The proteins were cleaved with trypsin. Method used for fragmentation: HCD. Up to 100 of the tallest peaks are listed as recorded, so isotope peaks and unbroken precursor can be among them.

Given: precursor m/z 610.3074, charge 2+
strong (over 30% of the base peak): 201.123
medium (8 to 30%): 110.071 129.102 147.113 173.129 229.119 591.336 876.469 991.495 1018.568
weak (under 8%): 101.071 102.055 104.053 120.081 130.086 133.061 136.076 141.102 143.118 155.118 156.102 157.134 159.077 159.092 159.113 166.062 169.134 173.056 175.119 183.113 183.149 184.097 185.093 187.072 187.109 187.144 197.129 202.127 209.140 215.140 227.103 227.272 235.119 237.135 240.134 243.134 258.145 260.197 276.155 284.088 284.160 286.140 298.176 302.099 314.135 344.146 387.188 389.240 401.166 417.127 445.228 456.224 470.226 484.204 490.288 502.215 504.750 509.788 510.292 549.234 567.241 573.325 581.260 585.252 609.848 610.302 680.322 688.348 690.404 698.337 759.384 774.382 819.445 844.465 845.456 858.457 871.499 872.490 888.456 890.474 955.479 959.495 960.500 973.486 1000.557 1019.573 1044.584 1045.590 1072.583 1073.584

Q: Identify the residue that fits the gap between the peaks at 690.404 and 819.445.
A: Measured gap 129.041 versus residue mass 129.043: a match to glutamate (E).

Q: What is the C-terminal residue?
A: K (lysine).

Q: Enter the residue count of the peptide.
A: It contains 11 residues.

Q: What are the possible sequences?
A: DIDGEVTTLEK, 0.99

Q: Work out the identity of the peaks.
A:
ion	m/z
imm(E)	102.055
y1-H2O	129.102
y1-NH3	130.086
y1	147.113
int. GE-CO	159.077
int. DG	173.056
int. GE	187.072
int. TL-CO	187.144
int. TL-H2O	197.129
a2	201.123
a2 M+1	202.127
int. TL	215.140
b2	229.119
int. LE	243.134
y2-H2O	258.145
y2	276.155
int. DGE-H2O	284.088
int. IDG	286.140
int. DGE	302.099
b3	344.146
int. GEVT	387.188
y3	389.240
b4	401.166
int. TTLE	445.228
y4	490.288
y5-H2O	573.325
y5	591.336
y6	690.404
y7	819.445
y8-H2O	858.457
y8	876.469
y9-H2O	973.486
y9	991.495

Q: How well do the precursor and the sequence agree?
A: The calculated m/z is 610.3063, so the error is +1.9 ppm.

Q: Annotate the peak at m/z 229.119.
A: m/z 229.119 represents b2, namely the first 2 residues (DI), charge 1+.

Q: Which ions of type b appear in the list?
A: b2, b3 and b4.